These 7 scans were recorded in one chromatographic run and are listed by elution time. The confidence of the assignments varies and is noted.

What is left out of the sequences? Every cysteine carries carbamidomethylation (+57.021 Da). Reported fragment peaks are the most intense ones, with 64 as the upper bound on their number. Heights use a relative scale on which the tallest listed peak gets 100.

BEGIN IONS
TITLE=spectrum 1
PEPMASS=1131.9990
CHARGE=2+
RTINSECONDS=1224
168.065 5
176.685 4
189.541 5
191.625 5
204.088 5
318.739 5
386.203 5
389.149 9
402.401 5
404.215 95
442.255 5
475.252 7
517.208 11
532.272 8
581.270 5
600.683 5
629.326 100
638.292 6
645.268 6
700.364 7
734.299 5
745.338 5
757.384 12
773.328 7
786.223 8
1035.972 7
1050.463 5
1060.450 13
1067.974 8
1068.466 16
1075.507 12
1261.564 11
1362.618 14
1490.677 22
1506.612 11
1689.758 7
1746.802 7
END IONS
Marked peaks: 404.215 is y4, 475.252 is y5, 532.272 is y6, 629.326 is y7, 700.364 is y8, 757.384 is y9, 1075.507 is y13, 1261.564 is y15, 1362.618 is y16, 1490.677 is y18, 1689.758 is y20, 1746.802 is y21, 1067.974 is y25^2+, 517.208 is b6, 645.268 is b8, 773.328 is b9, 1506.612 is b18, 386.203 is y4-18, 1035.972 is y25-64^2+, 581.270 is b8-64, 389.149 is int P[Oxidation]GAM[Oxidation]
Interpretation: GAP[Oxidation]GAM[Oxidation]GAQGATGESGSSGAPGAP[Oxidation]GSK [medium, 70%] / none of these [very low, 30%]

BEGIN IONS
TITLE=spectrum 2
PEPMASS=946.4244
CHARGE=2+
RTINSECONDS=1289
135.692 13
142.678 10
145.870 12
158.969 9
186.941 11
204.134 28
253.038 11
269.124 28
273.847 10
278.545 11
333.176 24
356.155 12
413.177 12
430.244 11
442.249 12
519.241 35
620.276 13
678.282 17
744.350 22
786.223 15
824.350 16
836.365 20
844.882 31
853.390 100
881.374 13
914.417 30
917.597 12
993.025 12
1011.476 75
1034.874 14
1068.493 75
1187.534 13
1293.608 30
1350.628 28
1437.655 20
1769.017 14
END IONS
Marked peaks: 204.134 is y2, 333.176 is y3, 519.241 is y5, 744.350 is y7, 914.417 is y9, 1011.476 is y10, 1068.493 is y11, 1293.608 is y13, 1350.628 is y14, 1437.655 is y15, 853.390 is y18^2+, 824.350 is b9, 881.374 is b10, 844.882 is y18-17^2+, 678.282 is b8-18, 269.124 is int PGN, 356.155 is int PGNS, 413.177 is int PGNSG
Interpretation: GEPGNSGPQGPP[Oxidation]GPQGEEGK [medium, 75%] / none of these [very low, 25%]

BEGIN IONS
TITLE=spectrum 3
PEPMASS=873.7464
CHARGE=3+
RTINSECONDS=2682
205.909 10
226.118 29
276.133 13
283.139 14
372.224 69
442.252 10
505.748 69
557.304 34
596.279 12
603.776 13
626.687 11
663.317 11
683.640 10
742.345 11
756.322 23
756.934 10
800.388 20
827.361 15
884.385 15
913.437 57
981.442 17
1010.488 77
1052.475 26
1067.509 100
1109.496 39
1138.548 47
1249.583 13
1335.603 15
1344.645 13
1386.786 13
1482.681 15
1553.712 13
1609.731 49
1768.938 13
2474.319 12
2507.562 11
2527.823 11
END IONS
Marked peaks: 372.224 is y4, 557.304 is y6, 800.388 is y9, 913.437 is y10, 1010.488 is y11, 505.748 is y11^2+, 1067.509 is y12, 1138.548 is y13, 756.322 is b8, 827.361 is b9, 884.385 is b10, 981.442 is b11, 1052.475 is b12, 1109.496 is b13, 603.776 is b14^2+, 1609.731 is b19, 226.118 is int QP, 276.133 is int AGF, 283.139 is int GQP
Interpretation: GAP[Oxidation]GDRGEAGPAGPAGFAGPP[Oxidation]GADGQPGAK [very low, 25%] / none of these [medium, 75%]

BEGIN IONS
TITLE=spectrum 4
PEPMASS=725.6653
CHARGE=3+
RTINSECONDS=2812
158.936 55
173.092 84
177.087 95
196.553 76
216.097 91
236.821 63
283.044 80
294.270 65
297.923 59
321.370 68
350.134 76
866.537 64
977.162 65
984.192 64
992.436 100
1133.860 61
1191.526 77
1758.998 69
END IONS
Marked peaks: 177.087 is y2, 350.134 is b3, 992.436 is b10, 1191.526 is b12, 216.097 is int GSA
Interpretation: GEYKPSGSADQASQQSLYTAS [low, 60%] / none of these [low, 40%]

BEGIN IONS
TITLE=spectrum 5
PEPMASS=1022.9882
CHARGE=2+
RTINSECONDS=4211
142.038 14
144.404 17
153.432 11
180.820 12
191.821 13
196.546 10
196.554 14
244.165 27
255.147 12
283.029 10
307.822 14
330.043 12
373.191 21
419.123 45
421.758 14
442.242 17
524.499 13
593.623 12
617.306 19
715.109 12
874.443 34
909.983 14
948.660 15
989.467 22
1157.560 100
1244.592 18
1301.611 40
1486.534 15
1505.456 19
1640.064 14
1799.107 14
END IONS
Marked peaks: 244.165 is y2, 617.306 is y5, 874.443 is y8, 989.467 is y9, 1157.560 is y11, 1244.592 is y12, 1301.611 is y13, 373.191 is b3, 419.123 is int CEE
Interpretation: IVCEELGSPAN[Deamidated]SAVNCVPK [fairly high, 90%]
Theoretical neutral mass: 2043.9605 Da
Residues the ladder does not order: I1-C3, E4-L6, P9-A10, S12-V14, N15-V17, P18-K19

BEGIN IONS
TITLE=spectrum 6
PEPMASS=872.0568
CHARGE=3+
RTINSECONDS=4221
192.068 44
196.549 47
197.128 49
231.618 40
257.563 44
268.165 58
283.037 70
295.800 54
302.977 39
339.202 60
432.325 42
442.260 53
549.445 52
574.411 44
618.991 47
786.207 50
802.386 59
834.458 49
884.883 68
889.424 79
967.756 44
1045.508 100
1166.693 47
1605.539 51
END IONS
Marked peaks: 802.386 is y7, 889.424 is y8, 1045.508 is y10, 884.883 is y17^2+, 197.128 is b2, 268.165 is b3, 339.202 is b4
Interpretation: PVAASM[Oxidation]CIGPEGDMHGVSPAECAVR [fairly high, 85%] / none of these [very low, 15%]
Theoretical neutral mass: 2613.1444 Da
Residues the ladder does not order: P1-V2, S5-I8, G9-H15, G16-V17, P19-R25

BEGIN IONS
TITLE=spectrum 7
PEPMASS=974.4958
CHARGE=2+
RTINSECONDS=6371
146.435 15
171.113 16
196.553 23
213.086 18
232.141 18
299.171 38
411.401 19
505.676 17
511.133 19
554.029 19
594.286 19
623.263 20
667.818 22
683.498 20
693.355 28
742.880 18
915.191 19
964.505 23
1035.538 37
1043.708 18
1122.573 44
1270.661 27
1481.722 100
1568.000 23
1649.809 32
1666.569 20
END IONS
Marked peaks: 594.286 is y5, 693.355 is y6, 964.505 is y9, 1035.538 is y10, 1122.573 is y11, 1481.722 is y14, 1649.809 is y16, 171.113 is b2, 299.171 is b3, 213.086 is int PD
Interpretation: IGQPAPDFSATAVVN[Deamidated]GQFK [medium, 80%] / none of these [very low, 20%]

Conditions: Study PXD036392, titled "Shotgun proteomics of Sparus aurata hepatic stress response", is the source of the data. Material from Sparus aurata was analysed. The sample: material: liver; trial: net handling; time: 45 days. Enzymatic digestion was performed using trypsin. Spectra from Q Exactive.